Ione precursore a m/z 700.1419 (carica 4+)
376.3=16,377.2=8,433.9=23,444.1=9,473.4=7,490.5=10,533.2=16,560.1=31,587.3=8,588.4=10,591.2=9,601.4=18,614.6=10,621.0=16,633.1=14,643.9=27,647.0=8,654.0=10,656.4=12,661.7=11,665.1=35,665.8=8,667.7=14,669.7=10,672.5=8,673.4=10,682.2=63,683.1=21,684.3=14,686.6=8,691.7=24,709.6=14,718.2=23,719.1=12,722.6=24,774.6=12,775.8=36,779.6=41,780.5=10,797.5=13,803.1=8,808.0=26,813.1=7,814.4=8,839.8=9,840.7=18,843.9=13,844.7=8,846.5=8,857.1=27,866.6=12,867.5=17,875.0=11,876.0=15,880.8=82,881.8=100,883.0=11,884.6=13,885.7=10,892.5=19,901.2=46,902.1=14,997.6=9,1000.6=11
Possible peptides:
- [TMT6plex]-FPPLISINENDPDLM[Oxidation]NPIK[TMT6plex]R 99%
PTMs: a TMT 6/10/11-plex tag on the N-terminus, oxidation on M15 and a TMT 6/10/11-plex tag on K19
Formula: C120[13C]8H207N29[15N]2O36S
Calculated monoisotopic mass: 2796.5250 Da
Mass error: +4.8 ppm
Explained intensity: 20%
Cleavages seen: 8 of 19
Observed mass: 2796.538 Da
Order not shown by the fragments: F1-P2, P3-I5, P12-R20
Assignments:
mz,ion
665.1,y9++
722.6,y10++
779.6,y11++
843.9,y12++
901.2,y13++
775.8,y18+++
797.5,b5+
884.6,b6+
997.6,b7+

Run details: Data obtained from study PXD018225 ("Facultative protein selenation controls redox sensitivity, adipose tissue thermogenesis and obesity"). The sample material stems from Mus musculus. enzyme=trypsin. Fragment spectra were generated by CID and measured on LTQ Orbitrap Velos. Fragments were measured at unit resolution, so match them within 0.5 m/z.